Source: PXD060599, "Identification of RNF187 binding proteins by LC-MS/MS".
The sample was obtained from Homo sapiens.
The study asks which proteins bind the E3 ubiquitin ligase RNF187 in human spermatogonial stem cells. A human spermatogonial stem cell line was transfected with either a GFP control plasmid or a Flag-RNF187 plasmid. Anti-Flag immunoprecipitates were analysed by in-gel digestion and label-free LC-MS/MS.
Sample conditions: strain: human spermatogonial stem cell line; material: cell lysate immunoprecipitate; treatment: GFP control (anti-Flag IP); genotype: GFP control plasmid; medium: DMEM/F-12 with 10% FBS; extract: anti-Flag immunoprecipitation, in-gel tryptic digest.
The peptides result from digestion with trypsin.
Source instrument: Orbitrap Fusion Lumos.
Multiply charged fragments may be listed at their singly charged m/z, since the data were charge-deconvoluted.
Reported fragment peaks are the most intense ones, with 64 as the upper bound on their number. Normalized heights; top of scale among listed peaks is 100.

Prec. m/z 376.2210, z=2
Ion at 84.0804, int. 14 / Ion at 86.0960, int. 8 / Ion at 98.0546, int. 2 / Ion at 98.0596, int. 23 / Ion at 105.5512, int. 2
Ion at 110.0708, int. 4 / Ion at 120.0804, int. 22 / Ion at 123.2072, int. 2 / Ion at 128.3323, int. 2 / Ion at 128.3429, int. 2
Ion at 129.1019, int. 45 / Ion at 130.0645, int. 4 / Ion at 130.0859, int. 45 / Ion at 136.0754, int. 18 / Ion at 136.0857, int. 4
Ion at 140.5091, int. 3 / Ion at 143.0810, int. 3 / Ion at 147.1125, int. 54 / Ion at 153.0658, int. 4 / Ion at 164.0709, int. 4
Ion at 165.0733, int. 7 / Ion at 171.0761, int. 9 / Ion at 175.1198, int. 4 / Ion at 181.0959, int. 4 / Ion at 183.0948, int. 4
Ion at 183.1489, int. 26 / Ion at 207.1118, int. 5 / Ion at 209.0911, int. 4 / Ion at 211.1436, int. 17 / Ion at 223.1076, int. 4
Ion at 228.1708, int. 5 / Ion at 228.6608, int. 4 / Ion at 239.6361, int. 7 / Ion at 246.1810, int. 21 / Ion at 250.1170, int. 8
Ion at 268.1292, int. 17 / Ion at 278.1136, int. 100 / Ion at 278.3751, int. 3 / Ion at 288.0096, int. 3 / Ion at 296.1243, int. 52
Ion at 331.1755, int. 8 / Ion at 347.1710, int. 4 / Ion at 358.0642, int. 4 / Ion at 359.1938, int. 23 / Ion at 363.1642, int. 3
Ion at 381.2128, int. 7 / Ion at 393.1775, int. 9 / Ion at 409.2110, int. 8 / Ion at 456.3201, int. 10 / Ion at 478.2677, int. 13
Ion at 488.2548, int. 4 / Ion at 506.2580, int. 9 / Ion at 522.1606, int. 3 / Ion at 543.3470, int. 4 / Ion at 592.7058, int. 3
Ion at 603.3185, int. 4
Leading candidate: (pyro)-QSPPIVK
ID confidence: likely
Lower-ranked matches: (pyro)-QPSPIVK (long shot)
The peaks leave doubt about the order of one residue pair.
Observed mass: 750.427 Da
Ion assignments for the leading candidate: K-NH3 immonium = 84.08, L/I immonium = 86.10, y1-H2O = 129.10, y1-NH3 = 130.09, y1 = 147.11, a2 = 171.08, PI-CO internal = 183.15, PI internal = 211.14, y2-H2O = 228.17, y4++ = 228.66, y2 = 246.18, a3 = 268.13, b3-H2O = 278.11, b3 = 296.12, b4 = 393.18, y4 = 456.32, a5 = 478.27, b5-H2O = 488.25, b5 = 506.26